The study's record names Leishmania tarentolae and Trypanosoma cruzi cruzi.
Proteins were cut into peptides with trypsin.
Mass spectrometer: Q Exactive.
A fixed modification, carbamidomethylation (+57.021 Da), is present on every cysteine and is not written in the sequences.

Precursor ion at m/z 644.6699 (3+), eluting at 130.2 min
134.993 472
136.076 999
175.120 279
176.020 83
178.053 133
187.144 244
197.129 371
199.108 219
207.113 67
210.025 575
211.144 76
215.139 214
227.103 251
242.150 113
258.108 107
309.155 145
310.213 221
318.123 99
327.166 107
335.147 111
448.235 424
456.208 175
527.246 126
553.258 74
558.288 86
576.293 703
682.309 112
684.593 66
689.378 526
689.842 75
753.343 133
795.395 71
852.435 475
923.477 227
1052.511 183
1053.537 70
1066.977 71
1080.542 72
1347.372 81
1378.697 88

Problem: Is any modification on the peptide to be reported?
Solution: Modifications to report: none.

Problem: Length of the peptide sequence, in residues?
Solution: A total of 16 residues.

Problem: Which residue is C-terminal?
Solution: Arginine, i.e. R.

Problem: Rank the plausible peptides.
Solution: LTLPEPTQEAYLQLCR (very high)

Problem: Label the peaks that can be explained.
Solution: immonium Y 136.08, y1+ 175.12, a2+ 187.14, b2-H2O+ 197.13, int(PT) 199.11, int(LP) 211.14, b2+ 215.14, int(PE) 227.10, int(LQ) 242.15, int(QE) 258.11, int(PTQ-H2O) 309.16, b3-H2O+ 310.21, y2-NH3+ 318.12, int(PTQ) 327.17, y2+ 335.15, y3+ 448.24, int(EPTQ) 456.21, int(PTQEA) 527.25, int(PEPTQ) 553.26, y4+ 576.29, int(PEPTQE) 682.31, y5+ 689.38, y11++ 689.84, y6+ 852.44, y7+ 923.48, y8+ 1052.51, b10+ 1080.54, y11+ 1378.70